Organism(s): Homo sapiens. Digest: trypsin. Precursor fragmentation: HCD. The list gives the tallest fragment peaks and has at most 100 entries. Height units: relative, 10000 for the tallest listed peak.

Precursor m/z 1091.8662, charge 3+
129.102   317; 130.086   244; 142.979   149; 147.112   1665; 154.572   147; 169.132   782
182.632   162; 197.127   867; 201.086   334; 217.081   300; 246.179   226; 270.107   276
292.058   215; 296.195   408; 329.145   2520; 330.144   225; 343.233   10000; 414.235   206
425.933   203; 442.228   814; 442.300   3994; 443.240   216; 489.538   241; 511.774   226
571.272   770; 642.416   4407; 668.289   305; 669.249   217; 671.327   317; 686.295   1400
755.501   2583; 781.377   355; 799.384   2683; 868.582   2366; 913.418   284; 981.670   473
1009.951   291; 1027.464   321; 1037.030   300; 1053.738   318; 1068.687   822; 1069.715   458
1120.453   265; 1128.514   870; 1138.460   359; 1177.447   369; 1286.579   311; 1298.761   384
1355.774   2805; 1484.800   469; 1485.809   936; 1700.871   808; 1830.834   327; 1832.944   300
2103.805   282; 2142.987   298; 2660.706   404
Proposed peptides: {"AEQIEDINNTGTESASEEGDDSLLITVVPVK": 0.99}
PTMs: none; Molecular formula: C137H225N35O57; Calculated mass: 3272.5784 Da; Precursor mass error: -0.5 ppm; Cleavages seen: 23 of 30; From protein: Nexilin (NEXN, Q0ZGT2); Order not shown by the fragments: A1-E2, G11-T12, E13-A15, S16-E17, T26-V27
Ions assigned: y1-18 at 129.102, y1-17 at 130.086, y1 at 147.112, internal VP-28 at 169.132, internal VP at 197.127, b2 at 201.086, internal ES at 217.081, y2 at 246.179, internal VVP at 296.195, b3 at 329.145, y3 at 343.233, a4 at 414.235, b4 at 442.228, y4 at 442.300, b5 at 571.272, y6 at 642.416, b6-18 at 668.289, b6 at 686.295, y7 at 755.501, b7-18 at 781.377, b7 at 799.384, y8 at 868.582, b8 at 913.418, y9 at 981.670, b9 at 1027.464, y10 at 1068.687, b10 at 1128.514, b12 at 1286.579, y12 at 1298.761, y13 at 1355.774, y14 at 1484.800, y16 at 1700.871